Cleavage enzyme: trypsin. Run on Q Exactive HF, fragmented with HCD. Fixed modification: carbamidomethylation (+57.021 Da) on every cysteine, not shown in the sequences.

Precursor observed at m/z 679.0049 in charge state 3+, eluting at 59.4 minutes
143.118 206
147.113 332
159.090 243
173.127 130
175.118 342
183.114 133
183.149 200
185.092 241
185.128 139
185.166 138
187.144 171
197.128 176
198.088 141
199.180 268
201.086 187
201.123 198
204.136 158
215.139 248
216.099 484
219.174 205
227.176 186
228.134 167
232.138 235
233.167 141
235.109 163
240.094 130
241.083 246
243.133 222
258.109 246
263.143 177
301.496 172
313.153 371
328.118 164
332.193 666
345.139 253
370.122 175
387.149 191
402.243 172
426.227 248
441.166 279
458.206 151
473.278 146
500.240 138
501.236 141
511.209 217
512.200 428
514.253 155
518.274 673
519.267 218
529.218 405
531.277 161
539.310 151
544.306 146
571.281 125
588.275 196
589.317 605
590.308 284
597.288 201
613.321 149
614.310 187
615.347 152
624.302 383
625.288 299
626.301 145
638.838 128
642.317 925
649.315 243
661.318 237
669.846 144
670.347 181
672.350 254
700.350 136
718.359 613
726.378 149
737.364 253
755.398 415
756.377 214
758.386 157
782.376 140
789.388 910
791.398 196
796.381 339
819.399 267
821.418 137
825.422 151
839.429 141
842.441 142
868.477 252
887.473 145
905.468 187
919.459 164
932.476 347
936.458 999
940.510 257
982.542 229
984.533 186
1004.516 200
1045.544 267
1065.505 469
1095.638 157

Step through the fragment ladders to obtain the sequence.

The neutral mass calculated from the precursor m/z 679.0049 and charge 3+ is 2033.993 Da.

y ions: C-terminus first, starting mass water plus a proton (19.018):
y1 147.113: +128.095 = K
y3 332.193: +185.080 = a gap that could be A + N, or G + Q
y4 518.274: +186.081 = W
y5 589.317: +71.043 = A
y6 718.359: +129.042 = E
y7 789.388: +71.029 = A
y8 936.458: +147.070 = F
y9 1065.505: +129.047 = E
What is left from the last y ion to MH+: 969.50 = an unassigned stretch

The b ions, taken from the N-terminus, build up from a proton (1.007):
b2 258.109: +257.102 = a gap that could be A + W, or C(+57.02) + P, or E + Q
b3 387.149: +129.040 = E
b5 529.218: +142.069 = a mass that would fit A + A
b6 642.317: +113.099 = L/I
b7 755.398: +113.081 = L/I
b8 842.441: +87.043 = S

Joining the ladders at b 842.441 and y 1065.505: 128.06 = Q

So far the sequence reads {257.102}E{142.069}LLSQEFAEAW{185.080}K, with masses in place of the unread parts. Mass does not tell L from I, so L stands for either.

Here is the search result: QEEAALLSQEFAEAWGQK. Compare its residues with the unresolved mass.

257.102: QE, 257.101 by calculation
142.069: AA, 142.074 by calculation
185.080: GQ, 185.080 by calculation
Peptide mass: 2033.969 Da (calculated).

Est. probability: 0.99
Peak labels: y_1 at 147.11; imm. W at 159.09; internal LS-H2O at 183.11; internal AL at 185.13; internal SQ-H2O at 198.09; internal LL-CO at 199.18; internal EA at 201.09; internal LS at 201.12; internal SQ at 216.10; internal LL at 227.18; b_2-H2O at 240.09; b_2-NH3 at 241.08; b_2 at 258.11; y_3 at 332.19; internal SQE at 345.14; b_3-NH3 at 370.12; b_3 at 387.15; b_4-NH3 at 441.17; internal AEAW at 458.21; y_4-NH3 at 501.24; b_5-H2O at 511.21; b_5-NH3 at 512.20; y_4 at 518.27; b_5 at 529.22; y_10-H2O++ at 588.28; y_5 at 589.32; y_10++ at 597.29; b_6-H2O at 624.30; b_6-NH3 at 625.29; b_6 at 642.32; y_6-H2O at 700.35; y_6 at 718.36; b_7 at 755.40; y_7 at 789.39; b_8 at 842.44; y_8 at 936.46; y_9 at 1065.51